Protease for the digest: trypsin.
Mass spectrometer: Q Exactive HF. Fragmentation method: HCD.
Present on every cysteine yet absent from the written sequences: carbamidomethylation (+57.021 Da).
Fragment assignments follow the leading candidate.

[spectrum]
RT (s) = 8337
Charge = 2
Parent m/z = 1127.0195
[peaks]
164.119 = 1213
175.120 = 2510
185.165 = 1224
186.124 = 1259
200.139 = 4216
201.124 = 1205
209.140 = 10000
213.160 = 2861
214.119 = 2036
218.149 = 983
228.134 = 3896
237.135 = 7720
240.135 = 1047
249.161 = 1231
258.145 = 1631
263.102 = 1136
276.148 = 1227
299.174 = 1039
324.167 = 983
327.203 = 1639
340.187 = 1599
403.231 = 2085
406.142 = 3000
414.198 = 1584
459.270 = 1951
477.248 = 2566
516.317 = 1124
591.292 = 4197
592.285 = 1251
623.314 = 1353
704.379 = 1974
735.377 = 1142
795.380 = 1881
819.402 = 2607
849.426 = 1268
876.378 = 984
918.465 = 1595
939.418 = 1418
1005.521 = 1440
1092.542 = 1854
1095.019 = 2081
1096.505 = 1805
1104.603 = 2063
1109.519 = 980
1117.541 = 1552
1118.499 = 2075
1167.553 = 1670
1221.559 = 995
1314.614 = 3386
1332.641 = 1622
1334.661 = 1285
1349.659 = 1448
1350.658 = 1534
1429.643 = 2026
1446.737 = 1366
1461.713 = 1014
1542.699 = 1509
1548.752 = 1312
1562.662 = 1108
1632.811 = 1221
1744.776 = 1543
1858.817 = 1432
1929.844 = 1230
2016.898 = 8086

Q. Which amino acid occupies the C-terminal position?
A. Arginine (R)

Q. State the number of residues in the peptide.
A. It contains 20 residues.

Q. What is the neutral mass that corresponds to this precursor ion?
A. The m/z less the proton mass (1.00728), all multiplied by 2, is 2252.024 Da.

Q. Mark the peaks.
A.
ion	m/z
y1 +R	175.120
y4 +GLN	459.270
y6 +FE	735.377
y9 +TME	1096.505
y10 +A	1167.553
y11 +F	1314.614
y12 +D	1429.643
y13 +L	1542.699
y15 +SD	1744.776
y16 +N	1858.817
y17 +A	1929.844
y18 +S	2016.898
b2 +HV	237.135
b3 +S	324.167
b9	939.418
a2	209.140
prec-NH3^2	1118.499
VSA-H2O internal	240.135
VSA internal	258.145
EGLN internal	414.198

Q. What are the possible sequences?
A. HVSANSDLDFATMEFEGLNR
Confidence in the match: firm, 99%

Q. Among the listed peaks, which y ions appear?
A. y1, y4, y6, y9, y10, y11, y12, y13, y15, y16, y17 and y18.

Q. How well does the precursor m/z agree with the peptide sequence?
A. Expected m/z 1127.0157; deviation +3.4 ppm.

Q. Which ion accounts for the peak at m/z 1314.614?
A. Ion: y11. m/z: 1314.614. Corresponds to the last 11 residues (FATMEFEGLNR), charge 1+.